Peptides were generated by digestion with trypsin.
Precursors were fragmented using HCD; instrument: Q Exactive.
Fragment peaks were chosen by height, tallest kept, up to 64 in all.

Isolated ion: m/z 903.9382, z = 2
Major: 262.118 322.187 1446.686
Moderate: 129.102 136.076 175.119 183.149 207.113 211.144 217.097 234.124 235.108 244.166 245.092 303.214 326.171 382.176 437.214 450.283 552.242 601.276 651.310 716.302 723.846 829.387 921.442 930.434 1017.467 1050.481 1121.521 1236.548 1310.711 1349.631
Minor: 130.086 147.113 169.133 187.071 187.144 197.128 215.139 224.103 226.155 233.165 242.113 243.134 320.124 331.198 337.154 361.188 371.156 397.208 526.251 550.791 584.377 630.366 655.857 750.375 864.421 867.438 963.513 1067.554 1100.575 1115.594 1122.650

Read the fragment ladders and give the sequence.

The precursor ion at m/z 903.9382 carries charge 2+, so its neutral mass is 1805.862 Da.

y series, C-terminal residue first, counted from water plus a proton (19.018):
y1 175.119: +156.101 = R
y2 322.187: +147.068 = F
y3 437.214: +115.027 = D
y4 552.242: +115.028 = D
y5 651.310: +99.068 = V
y6 750.375: +99.065 = V
y7 864.421: +114.046 = N
y8 921.442: +57.021 = G
y9 1050.481: +129.039 = E
y10 1121.521: +71.040 = A
y11 1236.548: +115.027 = D
y12 1349.631: +113.083 = L/I
y13 1446.686: +97.055 = P
Gap between the last y ion and the whole peptide (MH+): 360.18 = a gap of unknown composition

b ladder (N-terminus first), start = proton (1.007):
b2 262.118: +261.111 = maybe F + N; order not shown
b3 361.188: +99.070 = V

Partial sequence: <gap 261.111>VPLDAEGNVVDDFR. Mass does not tell L from I, so L stands for either.

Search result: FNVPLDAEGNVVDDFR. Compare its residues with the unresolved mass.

The gap of 261.111 is FN, calculated 261.111.
Whole peptide: calculated 1805.858 Da, measured 1805.862.

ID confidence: very high, 99%
Ions assigned:
* 175.119 = y1
* 322.187 = y2
* 437.214 = y3
* 552.242 = y4
* 651.310 = y5
* 750.375 = y6
* 864.421 = y7
* 921.442 = y8
* 1050.481 = y9
* 1121.521 = y10
* 1236.548 = y11
* 1349.631 = y12
* 1446.686 = y13
* 723.846 = y13++
* 262.118 = b2
* 361.188 = b3
* 245.092 = b2-NH3
* 234.124 = a2
* 169.133 = int. VP-CO
* 183.149 = int. PL-CO
* 187.071 = int. DA
* 197.128 = int. VP
* 211.144 = int. PL
* 326.171 = int. PLD
* 397.208 = int. PLDA
* 526.251 = int. PLDAE